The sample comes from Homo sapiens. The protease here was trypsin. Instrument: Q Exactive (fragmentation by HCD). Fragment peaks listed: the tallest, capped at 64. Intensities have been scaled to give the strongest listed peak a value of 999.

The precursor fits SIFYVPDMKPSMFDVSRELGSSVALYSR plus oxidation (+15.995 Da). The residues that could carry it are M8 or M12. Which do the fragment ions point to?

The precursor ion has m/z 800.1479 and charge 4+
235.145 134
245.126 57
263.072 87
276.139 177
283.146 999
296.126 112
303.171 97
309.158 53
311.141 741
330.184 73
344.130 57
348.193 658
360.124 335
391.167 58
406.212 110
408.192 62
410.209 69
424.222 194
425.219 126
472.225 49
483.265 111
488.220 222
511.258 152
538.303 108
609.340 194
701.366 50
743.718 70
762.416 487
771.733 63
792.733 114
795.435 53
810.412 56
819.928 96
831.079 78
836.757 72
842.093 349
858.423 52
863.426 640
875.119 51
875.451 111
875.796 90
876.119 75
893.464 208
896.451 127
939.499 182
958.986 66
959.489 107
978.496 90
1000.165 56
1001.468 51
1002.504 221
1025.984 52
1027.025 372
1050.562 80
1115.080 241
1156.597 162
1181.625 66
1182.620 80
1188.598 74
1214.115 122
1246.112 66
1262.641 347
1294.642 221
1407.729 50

The modified residue is M8: SIFYVPDM(ox)KPSMFDVSRELGSSVALYSR. y20+++ at 743.718, y18++ at 1002.504 and y20++ at 1115.080 can be matched with the modification on M8, but not with it on M12.

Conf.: 99%
Assignments:
ion	m/z
y3	425.219
y4	538.303
y5	609.340
y7	795.435
y9	939.499
y11	1181.625
y14++	762.416
y15++	819.928
y16++	893.464
y17++	958.986
y18++	1002.504
y20++	1115.080
y20+++	743.718
y21++	1188.598
y21+++	792.733
y22++	1246.112
y22+++	831.079
y23++	1294.642
y23+++	863.426
y24+++	896.451
b3	348.193
b4	511.258
y2-NH3	245.126
y3-NH3	408.192
y13-NH3	1407.729
y21-CH4SO++	1156.597
y22-CH4SO++	1214.115
y23-CH4SO++	1262.641
b3-H2O	330.184
a4	483.265
DM(ox) internal	263.072
M(ox)K internal	276.139
FY-CO internal	283.146
FY internal	311.141
PDM(ox) internal	360.124
DM(ox)K internal	391.167
FYV internal	410.209
PDM(ox)K internal	488.220
y17++ isotope	959.489
y11 isotope	1182.620